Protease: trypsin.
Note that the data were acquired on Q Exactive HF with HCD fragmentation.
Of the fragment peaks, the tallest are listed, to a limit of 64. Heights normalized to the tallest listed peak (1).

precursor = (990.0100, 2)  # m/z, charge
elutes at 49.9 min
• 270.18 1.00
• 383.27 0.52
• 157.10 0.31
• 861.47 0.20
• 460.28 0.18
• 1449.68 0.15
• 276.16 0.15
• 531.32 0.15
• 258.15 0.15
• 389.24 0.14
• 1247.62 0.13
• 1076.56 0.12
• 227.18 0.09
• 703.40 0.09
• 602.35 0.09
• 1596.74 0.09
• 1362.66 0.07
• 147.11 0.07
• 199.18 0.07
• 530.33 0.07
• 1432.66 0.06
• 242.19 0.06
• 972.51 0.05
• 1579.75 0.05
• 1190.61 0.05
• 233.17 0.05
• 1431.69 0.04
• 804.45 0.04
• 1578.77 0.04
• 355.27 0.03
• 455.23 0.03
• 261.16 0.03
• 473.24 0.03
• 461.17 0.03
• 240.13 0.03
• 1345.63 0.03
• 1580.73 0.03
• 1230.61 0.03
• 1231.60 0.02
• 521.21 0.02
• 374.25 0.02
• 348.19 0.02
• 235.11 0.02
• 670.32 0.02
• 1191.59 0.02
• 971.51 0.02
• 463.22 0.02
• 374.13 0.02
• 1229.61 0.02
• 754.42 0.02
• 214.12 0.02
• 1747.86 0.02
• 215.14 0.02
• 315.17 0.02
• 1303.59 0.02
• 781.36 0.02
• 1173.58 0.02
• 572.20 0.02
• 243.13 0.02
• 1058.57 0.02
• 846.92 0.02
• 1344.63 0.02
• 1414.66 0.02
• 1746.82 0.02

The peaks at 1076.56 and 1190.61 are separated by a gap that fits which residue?
A difference of 114.05 is observed; it matches asparagine (N), residue mass 114.04.

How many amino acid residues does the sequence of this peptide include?
Peptide length = 19 residues.

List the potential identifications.
[Carbamyl]-LLLFSDGNSQGTTAAAIEK - 85%

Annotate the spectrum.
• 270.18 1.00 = b2
• 383.27 0.52 = b3
• 157.10 0.31 = b1
• 861.47 0.20 = y9
• 460.28 0.18 = y4
• 1449.68 0.15 = y15
• 276.16 0.15 = y2
• 531.32 0.15 = y5
• 258.15 0.15 = y2-H2O
• 389.24 0.14 = y3
• 1247.62 0.13 = y13
• 1076.56 0.12 = y11
• 227.18 0.09 = LL internal
• 703.40 0.09 = y7
• 602.35 0.09 = y6
• 1596.74 0.09 = y16
• 1362.66 0.07 = y14
• 147.11 0.07 = y1
• 199.18 0.07 = LL-CO internal
• 530.33 0.07 = b4
• 1432.66 0.06 = y15-NH3
• 242.19 0.06 = a2
• 972.51 0.05 = y10-NH3
• 1579.75 0.05 = unassigned
• 1190.61 0.05 = y12
• 233.17 0.05 = LF-CO internal
• 1431.69 0.04 = b14-NH3
• 804.45 0.04 = y8
• 1578.77 0.04 = unassigned
• 355.27 0.03 = a3
• 455.23 0.03 = unassigned
• 261.16 0.03 = LF internal
• 473.24 0.03 = unassigned
• 461.17 0.03 = unassigned
• 240.13 0.03 = unassigned
• 1345.63 0.03 = y14-NH3
• 1580.73 0.03 = unassigned
• 1230.61 0.03 = y13-H2O isotope
• 1231.60 0.02 = unassigned
• 521.21 0.02 = unassigned
• 374.25 0.02 = LLF internal
• 348.19 0.02 = LFS internal
• 235.11 0.02 = FS internal
• 670.32 0.02 = unassigned
• 1191.59 0.02 = unassigned
• 971.51 0.02 = y10-H2O
• 463.22 0.02 = LFSD internal
• 374.13 0.02 = SDGN internal
• 1229.61 0.02 = y13-H2O
• 754.42 0.02 = unassigned
• 214.12 0.02 = AAA internal
• 1747.86 0.02 = unassigned
• 215.14 0.02 = IE-CO internal
• 315.17 0.02 = TAAA internal
• 1303.59 0.02 = unassigned
• 781.36 0.02 = unassigned
• 1173.58 0.02 = y12-NH3
• 572.20 0.02 = unassigned
• 243.13 0.02 = IE internal
• 1058.57 0.02 = unassigned
• 846.92 0.02 = y17-NH3^2
• 1344.63 0.02 = y14-H2O
• 1414.66 0.02 = unassigned
• 1746.82 0.02 = unassigned

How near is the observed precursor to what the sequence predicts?
The m/z calculates to 990.0076, so the error is +2.4 ppm.

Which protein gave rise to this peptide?
Collagen alpha-1(VI) chain (A0A480QX91), residues 1060 to 1078; the same sequence is also encoded elsewhere (other genes: 6).

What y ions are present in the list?
y1, y2, y3, y4, y5, y6, y7, y8, y9, y11, y12, y13, y14, y15 and y16.

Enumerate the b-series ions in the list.
b1, b2, b3 and b4.